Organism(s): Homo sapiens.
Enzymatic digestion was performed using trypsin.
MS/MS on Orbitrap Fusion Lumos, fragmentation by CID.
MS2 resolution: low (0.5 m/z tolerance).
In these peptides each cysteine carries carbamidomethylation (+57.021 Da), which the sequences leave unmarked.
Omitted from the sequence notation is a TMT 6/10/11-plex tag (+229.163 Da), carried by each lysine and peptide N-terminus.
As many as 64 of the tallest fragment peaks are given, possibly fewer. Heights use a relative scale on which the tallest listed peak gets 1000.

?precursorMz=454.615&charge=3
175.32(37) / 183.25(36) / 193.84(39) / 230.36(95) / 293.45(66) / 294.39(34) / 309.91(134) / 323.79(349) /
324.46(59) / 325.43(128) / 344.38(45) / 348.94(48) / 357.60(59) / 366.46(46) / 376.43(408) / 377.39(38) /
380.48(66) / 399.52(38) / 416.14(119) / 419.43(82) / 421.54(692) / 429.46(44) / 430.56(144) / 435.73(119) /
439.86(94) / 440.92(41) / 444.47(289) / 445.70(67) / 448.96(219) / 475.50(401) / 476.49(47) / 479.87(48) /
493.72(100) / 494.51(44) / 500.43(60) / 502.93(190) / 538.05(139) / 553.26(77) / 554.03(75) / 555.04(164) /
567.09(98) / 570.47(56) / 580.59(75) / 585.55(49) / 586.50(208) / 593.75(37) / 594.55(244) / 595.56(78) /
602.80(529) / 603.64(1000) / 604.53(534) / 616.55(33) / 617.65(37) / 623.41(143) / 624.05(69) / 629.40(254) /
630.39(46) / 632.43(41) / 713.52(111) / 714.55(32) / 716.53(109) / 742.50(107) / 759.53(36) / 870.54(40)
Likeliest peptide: RMEIQVK (near certain, 98%)
Calculated monoisotopic mass: 1360.8266 Da; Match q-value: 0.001; Protein's organism: Homo sapiens; Neutral mass: 1360.823 Da; Order not fixed by the main ion series: R1-E3
Assignments:
mz,ion
603.64,y3
376.43,y1
475.50,y2
323.79,b3++
444.47,b5++
629.40,b3-NH3
448.96,parent-H2O+++
586.50,y3-NH3
716.53,y4
493.72,b6++
380.48,b4++
500.43,b2-NH3
585.55,y3-H2O
476.49,y2 13C
630.39,b3-NH3 13C
377.39,y1 13C
759.53,b4